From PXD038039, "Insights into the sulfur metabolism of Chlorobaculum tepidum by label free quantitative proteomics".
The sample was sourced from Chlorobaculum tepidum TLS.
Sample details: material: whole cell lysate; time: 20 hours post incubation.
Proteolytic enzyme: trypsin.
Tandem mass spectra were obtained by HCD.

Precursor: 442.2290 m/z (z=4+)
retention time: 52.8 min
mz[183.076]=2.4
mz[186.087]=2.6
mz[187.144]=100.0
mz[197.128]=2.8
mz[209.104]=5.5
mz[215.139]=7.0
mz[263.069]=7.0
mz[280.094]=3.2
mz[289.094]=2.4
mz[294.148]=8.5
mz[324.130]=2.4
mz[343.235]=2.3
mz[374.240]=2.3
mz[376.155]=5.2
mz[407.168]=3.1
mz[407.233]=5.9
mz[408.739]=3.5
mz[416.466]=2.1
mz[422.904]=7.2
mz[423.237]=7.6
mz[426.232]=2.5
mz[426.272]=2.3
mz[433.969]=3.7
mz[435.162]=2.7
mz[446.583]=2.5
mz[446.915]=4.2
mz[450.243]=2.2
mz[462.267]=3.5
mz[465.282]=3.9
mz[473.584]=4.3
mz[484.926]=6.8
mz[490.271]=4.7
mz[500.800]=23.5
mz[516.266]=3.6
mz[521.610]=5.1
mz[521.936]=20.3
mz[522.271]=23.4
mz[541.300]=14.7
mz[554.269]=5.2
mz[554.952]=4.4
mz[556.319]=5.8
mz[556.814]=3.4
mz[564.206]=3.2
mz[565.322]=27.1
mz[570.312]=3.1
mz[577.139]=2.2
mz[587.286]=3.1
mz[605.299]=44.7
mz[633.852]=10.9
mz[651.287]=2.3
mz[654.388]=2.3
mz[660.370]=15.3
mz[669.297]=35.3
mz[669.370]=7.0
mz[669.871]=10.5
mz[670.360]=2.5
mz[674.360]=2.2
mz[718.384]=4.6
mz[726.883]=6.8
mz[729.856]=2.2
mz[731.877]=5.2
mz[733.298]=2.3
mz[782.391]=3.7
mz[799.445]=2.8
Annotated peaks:
462.267: y4
660.370: y6
408.739: y7²⁺
465.282: y8²⁺
500.800: y9²⁺
565.322: y10²⁺
633.852: y11²⁺
422.904: y11³⁺
669.370: y12²⁺
446.583: y12³⁺
726.883: y13²⁺
484.926: y13³⁺
186.087: b2
799.445: y7-NH3
556.319: y10-H2O²⁺
556.814: y10-NH3²⁺
324.130: internal-DAH
423.237: y11³⁺ M+1
669.871: y12²⁺ M+1
Top hit: NAQDAHEAIRPTSVTR
How sure: near certain, 99%
Modified residues: none
Theoretical neutral mass: 1764.8867 Da
Matched intensity: 29%
Bond coverage: 10 of 15
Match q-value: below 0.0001
From protein: DNA topoisomerase 1 (topA, Q8KGB3)
Position in protein: 349-364
Species: Chlorobaculum tepidum
Precursor neutral mass: 1764.887 Da